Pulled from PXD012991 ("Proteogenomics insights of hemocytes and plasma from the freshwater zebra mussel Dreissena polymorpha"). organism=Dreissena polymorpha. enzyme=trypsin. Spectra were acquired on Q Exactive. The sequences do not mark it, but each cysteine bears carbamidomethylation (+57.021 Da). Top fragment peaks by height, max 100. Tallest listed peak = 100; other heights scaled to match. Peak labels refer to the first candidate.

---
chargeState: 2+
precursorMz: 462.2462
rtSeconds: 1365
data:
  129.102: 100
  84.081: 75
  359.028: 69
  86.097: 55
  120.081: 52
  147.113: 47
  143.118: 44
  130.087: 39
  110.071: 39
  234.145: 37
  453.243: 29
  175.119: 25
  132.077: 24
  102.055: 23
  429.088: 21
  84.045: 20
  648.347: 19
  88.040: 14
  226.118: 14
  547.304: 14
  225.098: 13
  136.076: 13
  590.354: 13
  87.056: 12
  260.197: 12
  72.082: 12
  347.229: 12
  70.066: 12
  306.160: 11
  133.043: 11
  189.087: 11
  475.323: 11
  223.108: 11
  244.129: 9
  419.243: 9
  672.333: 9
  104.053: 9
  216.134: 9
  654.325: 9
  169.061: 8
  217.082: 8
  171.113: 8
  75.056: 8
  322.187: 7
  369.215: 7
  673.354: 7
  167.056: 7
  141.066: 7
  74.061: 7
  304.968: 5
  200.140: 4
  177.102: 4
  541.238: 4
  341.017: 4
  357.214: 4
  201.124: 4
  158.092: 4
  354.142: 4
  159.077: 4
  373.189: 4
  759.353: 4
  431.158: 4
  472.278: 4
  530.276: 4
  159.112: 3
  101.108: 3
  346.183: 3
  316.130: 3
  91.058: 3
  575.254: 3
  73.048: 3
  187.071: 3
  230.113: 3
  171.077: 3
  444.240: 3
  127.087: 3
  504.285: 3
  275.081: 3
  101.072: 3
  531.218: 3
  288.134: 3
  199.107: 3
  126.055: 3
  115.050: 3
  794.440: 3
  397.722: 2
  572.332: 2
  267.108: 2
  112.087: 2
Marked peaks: 147.11 = y1+, 234.15 = y2+, 347.23 = y3+, 475.32 = y4+, 590.35 = y5+, 369.22 = y6++, 794.44 = y7+, 397.72 = y7++, 187.07 = b2+, 129.10 = y1-H2O+, 130.09 = y1-NH3+, 216.13 = y2-H2O+, 169.06 = b2-H2O+, 316.13 = b3-H2O+, 431.16 = b4-H2O+, 672.33 = b6-H2O+, 102.06 = a1+, 159.08 = a2+, 453.24 = p-H2O++, 357.21 = internal-DKI, 504.29 = internal-FDKI, 84.05 = imm. E-H2O, 84.08 = imm. K-NH3, 86.10 = imm. L/I, 88.04 = imm. D, 101.11 = imm. K, 120.08 = imm. F
Ranking:
- EGFDKISK (almost certain, 99%)
Modified residues: none | Elemental formula: C41H66N10O14 | Precursor error: +2.0 ppm | Cleavages seen: 7 of 7 | Observed mass: 922.478 Da | Residues whose order the peaks leave open: none